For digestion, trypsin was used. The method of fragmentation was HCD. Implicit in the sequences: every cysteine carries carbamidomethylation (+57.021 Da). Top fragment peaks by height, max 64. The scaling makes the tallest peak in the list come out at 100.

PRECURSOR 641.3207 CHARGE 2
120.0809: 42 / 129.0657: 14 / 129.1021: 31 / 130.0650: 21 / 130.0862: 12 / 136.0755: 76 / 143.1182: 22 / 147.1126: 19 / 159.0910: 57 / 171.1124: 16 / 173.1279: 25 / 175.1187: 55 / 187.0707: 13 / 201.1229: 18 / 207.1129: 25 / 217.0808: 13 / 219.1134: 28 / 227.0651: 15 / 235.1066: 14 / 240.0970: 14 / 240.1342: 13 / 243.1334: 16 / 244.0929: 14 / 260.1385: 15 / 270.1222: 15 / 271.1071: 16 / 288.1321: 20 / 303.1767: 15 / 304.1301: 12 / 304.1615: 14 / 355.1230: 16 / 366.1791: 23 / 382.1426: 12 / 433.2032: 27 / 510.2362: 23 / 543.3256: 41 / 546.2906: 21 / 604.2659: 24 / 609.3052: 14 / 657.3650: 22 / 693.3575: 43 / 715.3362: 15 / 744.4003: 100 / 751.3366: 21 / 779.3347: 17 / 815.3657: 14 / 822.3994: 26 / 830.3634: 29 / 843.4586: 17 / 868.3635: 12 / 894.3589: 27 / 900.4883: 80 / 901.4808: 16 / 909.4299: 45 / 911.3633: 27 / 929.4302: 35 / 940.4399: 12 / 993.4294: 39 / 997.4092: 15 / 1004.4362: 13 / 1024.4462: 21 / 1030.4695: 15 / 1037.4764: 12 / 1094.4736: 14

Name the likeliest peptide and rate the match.
YAM[+15.9949]GVSNPSALR [very likely]

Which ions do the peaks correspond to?
* 744.40 = y7
* 900.49 = y9
* 136.08 = imm Y
* 175.12 = y1
* 543.33 = y5
* 207.11 = a2
* 657.37 = y6
* 843.46 = y8
* 235.11 = b2
* 382.14 = b3
* 304.13 = int M[+15.9949]GV

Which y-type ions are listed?
y1, y5, y6, y7, y8 and y9.

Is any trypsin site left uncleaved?
Count: 0.

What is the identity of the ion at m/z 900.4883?
m/z 900.4883: y9, the last 9 residues (GVSNPSALR), charge 1+.